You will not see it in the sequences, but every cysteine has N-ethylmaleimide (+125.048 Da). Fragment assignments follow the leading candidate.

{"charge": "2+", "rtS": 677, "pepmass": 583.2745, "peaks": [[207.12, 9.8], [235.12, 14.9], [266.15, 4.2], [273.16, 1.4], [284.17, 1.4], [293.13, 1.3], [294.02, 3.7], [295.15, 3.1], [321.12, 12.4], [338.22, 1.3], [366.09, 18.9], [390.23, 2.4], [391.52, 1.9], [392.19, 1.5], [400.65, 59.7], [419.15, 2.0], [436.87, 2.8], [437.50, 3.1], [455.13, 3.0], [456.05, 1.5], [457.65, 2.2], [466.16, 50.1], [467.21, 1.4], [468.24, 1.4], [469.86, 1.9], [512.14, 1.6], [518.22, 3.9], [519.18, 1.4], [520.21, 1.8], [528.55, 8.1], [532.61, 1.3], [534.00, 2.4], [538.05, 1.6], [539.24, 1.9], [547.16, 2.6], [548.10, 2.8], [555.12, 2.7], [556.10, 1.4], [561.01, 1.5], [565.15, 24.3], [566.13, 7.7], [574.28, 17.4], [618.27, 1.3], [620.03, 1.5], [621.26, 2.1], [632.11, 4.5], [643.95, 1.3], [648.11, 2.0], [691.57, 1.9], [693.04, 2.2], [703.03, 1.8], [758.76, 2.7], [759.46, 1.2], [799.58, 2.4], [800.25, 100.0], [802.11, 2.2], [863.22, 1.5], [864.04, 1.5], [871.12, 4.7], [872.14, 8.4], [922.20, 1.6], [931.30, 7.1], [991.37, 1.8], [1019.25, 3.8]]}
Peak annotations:
* 207.12 = a2
* 235.12 = b2
* 366.09 = b3
* 390.23 = y3
* 400.65 = y7^2
* 466.16 = y8^2
* 518.22 = y4
* 519.18 = y4 M+1
* 534.00 = b5
* 574.28 = p-18^2
* 632.11 = y5
* 648.11 = b6
* 800.25 = y7
* 931.30 = y8
Best hit: SFMPANQSQR (high, 99%)
PTMs: none | Molecular formula: C48H76N16O16S | Calculated mass: 1164.5346 Da | Mass error: -0.1 ppm | Bond coverage: 5 of 9 | Measured neutral mass: 1164.534 Da | Residues the ladder does not order: S1-F2, P4-A5, S8-R10

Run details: For digestion, trypsin was used. Instrument: Orbitrap Fusion Lumos (fragmentation by CID). Fragments were measured at unit resolution, so match them within 0.5 m/z.